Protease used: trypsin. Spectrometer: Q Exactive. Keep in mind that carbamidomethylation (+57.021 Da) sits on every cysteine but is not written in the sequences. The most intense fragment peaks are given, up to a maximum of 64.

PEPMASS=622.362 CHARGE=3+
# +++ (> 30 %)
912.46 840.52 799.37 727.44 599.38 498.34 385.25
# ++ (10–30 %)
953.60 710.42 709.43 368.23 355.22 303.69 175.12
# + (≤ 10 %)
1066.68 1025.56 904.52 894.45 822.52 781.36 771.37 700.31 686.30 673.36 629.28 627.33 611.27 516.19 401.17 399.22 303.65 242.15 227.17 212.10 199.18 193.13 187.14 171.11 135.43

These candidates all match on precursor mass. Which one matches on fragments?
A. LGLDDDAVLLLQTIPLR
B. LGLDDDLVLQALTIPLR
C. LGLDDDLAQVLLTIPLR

Select A (LGLDDDAVLLLQTIPLR). b and y ions that find a matching peak: 16 for A, 8 for B and 8 for C.

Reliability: confident, 99%
Fragment annotation: 171.11 [b2]; 175.12 [y1]; 193.13 [y3++]; 199.18 [internal LL-CO]; 227.17 [internal LL]; 242.15 [internal LQ]; 355.22 [y6-H2O++]; 368.23 [y3-NH3]; 385.25 [y3]; 399.22 [b4]; 401.17 [internal GLDD]; 498.34 [y4]; 599.38 [y5]; 611.27 [b6-H2O]; 629.28 [b6]; 700.31 [b7]; 709.43 [y6-H2O]; 710.42 [y6-NH3]; 727.44 [y6]; 781.36 [b8-H2O]; 799.37 [b8]; 822.52 [y7-H2O]; 840.52 [y7]; 894.45 [b9-H2O]; 912.46 [b9]; 953.60 [y8]; 1025.56 [b10]; 1066.68 [y9]